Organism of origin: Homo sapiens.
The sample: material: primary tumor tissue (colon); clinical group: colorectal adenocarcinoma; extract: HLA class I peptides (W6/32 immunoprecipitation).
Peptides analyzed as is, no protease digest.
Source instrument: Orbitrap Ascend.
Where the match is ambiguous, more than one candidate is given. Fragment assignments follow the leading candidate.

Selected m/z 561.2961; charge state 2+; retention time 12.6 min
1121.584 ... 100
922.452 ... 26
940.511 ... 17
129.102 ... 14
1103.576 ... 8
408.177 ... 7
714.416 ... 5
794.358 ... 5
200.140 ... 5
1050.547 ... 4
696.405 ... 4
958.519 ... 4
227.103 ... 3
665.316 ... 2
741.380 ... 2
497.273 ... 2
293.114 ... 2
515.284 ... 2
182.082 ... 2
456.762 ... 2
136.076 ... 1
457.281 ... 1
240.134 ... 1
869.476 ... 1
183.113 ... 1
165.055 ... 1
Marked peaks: y1+ 182.082, y3+ 408.177, y5+ 665.316, y6+ 794.358, y7+ 922.452, y8+ 1050.547, b2+ 200.140, b4+ 457.281, b6+ 714.416, b8+ 940.511, y2-H2O+ 293.114, b2-NH3+ 183.113, b6-H2O+ 696.405, parent+ 1121.584, internal KEKE 515.284, imm(Y) 136.076
Plausible peptides:
* AKKEKEPEY [high, 99%]
Modified residues: none | Precursor error: +1.1 ppm | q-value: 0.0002 | Residues the ladder does not order: K5-E6, P7-E8